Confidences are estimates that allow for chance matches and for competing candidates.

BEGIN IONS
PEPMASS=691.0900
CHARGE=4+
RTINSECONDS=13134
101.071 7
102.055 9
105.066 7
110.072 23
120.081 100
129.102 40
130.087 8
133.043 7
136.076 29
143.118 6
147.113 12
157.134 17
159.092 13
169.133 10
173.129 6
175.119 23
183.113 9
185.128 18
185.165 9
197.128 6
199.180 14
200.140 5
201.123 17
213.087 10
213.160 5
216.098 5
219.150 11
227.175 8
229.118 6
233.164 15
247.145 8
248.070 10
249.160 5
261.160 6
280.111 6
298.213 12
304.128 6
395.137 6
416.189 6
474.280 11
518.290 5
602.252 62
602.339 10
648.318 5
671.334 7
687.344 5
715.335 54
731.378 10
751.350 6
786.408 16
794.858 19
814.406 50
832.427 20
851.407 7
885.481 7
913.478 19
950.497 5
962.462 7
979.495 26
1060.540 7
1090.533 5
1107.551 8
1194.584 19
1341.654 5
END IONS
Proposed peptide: GRSDADLVVFLSC[Carbamidomethyl]FSQFTEQGNKR
ID confidence: near certain, 99%
Formula: C119H185N35O39S
Monoisotopic mass: 2760.3290 Da
Share of listed intensity explained: 70%
Bond coverage: 17 of 23
From protein: 2'-5'-oligoadenylate synthase 3 (OAS3, Q9Y6K5)
Protein positions: 813-836
Organism: Homo sapiens
Precursor neutral mass: 2760.331 Da
Order not fixed by the main ion series: G1-D4, A5-D6, G21-K23
Explained peaks: 101.071 is imm Q, 102.055 is imm E, 120.081 is imm F, 133.043 is imm C(cam), 173.129 is internal-LS-CO, 175.119 is y1, 183.113 is internal-LS-H2O, 185.165 is internal-LV-CO, 201.123 is internal-LS, 213.160 is internal-LV, 216.098 is internal-SQ, 219.150 is internal-VF-CO, 229.118 is internal-DL, 233.164 is internal-FL-CO, 247.145 is internal-VF, 248.070 is internal-SC[Carbamidomethyl], 261.160 is internal-FL, 395.137 is internal-SC[Carbamidomethyl]F, 416.189 is b4, 474.280 is y4, 602.252 is b6, 602.339 is y5, 671.334 is y11 2+, 687.344 is a7, 715.335 is b7, 731.378 is y6, 751.350 is y12 2+, 786.408 is a8, 794.858 is y13 2+, 814.406 is b8, 832.427 is y7, 851.407 is y14 2+, 885.481 is a9, 913.478 is b9, 962.462 is y8-NH3, 979.495 is y8, 1060.540 is b10, 1090.533 is y9-NH3, 1107.551 is y9, 1194.584 is y10, 1341.654 is y11

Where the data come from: Derived from Homo sapiens. Conditions of this sample: material: fibroblast cells; treatment: interleukin 1-beta; extract: nuclear protein fraction; method: data-dependent LC-MS/MS, Q Exactive, label-free. Proteins were subjected to digestion with trypsin. Peptide fragmentation: HCD.